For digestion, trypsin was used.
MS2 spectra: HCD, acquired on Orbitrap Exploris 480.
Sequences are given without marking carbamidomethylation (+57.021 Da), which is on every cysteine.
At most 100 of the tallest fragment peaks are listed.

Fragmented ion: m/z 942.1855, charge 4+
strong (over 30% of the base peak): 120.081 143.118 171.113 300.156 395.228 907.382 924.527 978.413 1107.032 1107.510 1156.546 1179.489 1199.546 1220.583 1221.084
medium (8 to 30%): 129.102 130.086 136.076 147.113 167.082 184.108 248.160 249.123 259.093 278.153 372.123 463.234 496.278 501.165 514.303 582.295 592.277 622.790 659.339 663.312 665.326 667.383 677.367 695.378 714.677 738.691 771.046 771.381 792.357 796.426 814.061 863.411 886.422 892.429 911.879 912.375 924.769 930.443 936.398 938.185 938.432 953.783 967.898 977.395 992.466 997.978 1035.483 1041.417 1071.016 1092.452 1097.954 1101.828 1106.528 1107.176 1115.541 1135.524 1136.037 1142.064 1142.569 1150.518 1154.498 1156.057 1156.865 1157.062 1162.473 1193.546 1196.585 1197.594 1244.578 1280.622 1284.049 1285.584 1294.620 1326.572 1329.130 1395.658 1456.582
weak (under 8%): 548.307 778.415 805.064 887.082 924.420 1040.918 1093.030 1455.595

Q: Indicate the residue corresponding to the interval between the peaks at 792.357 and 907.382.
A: A gap of 115.025 fits aspartate (D), residue mass 115.027.

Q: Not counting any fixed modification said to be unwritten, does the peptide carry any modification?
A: No, nothing to report.

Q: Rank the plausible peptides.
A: AVEFPMDRLHPHNGRGYAYVEFSNADEAENAMK - high, 99%

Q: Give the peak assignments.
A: 120.081: imm. F, 129.102: y_1-H2O+, 130.086: y_1-NH3+, 136.076: imm. Y, 143.118: a_2+, 147.113: y_1+, 171.113: b_2+, 278.153: y_2+, 300.156: b_3+, 463.234: y_4+, 592.277: y_5+, 663.312: y_6+, 771.046: b_20+++, 771.381: b_20+++ isotope, 792.357: y_7+, 814.061: b_21+++, 907.382: y_8+, 924.420: y_32++++, 953.783: b_25+++, 967.898: y_17-NH3++, 978.413: y_9+, 1092.452: y_10+, 1101.828: b_29+++, 1106.528: b_19++, 1107.032: b_19++ isotope, 1107.176: y_29+++, 1107.510: y_29+++ isotope, 1156.057: b_20++, 1162.473: y_11-NH3+, 1179.489: y_11+, 1196.585: b_10+, 1197.594: b_10+ isotope, 1220.583: b_21++, 1221.084: b_21++ isotope, 1285.584: y_23++, 1326.572: y_12+, 1329.130: b_23-NH3++, 1455.595: y_13+